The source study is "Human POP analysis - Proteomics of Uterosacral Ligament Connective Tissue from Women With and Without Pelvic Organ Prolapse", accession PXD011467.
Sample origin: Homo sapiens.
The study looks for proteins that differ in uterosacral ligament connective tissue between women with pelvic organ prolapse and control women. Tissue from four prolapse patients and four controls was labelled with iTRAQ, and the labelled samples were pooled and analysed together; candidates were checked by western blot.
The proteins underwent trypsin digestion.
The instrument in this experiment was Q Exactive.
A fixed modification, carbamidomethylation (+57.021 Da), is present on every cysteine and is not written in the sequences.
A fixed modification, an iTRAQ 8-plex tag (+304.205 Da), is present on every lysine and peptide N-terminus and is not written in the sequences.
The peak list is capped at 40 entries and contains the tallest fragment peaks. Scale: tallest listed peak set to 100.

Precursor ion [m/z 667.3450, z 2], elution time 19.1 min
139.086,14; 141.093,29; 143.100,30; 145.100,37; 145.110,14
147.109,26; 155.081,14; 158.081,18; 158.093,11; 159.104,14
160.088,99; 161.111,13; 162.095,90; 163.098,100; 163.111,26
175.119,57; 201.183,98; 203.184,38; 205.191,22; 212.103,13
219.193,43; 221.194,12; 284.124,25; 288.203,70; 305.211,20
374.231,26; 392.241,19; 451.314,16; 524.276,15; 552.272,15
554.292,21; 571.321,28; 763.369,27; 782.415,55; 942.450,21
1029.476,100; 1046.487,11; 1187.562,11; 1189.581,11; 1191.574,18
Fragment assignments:
* 175.119 = y1 +R
* 288.203 = y2 +I
* 571.321 = y5 +PGE
* 782.415 = y7 +PN
* 942.450 = y8 +C
* 392.241 = b1 +S
* 552.272 = b2 +C
* 763.369 = b4 +PN
* 1046.487 = b7 +PGE
* 158.093 = y1-NH3
* 554.292 = y5-NH3
* 524.276 = a2
* 284.124 = internal-PGE
* 305.211 = whole tag
Rank 1: SCPNPGEIR (confidence 98%)
Elemental formula: C48[13C]7H92N17[15N]O18S
Backbone bonds with an ion: 5 of 8
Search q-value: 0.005
Species: Homo sapiens
Residues the ladder does not order: P3-N4, P5-E7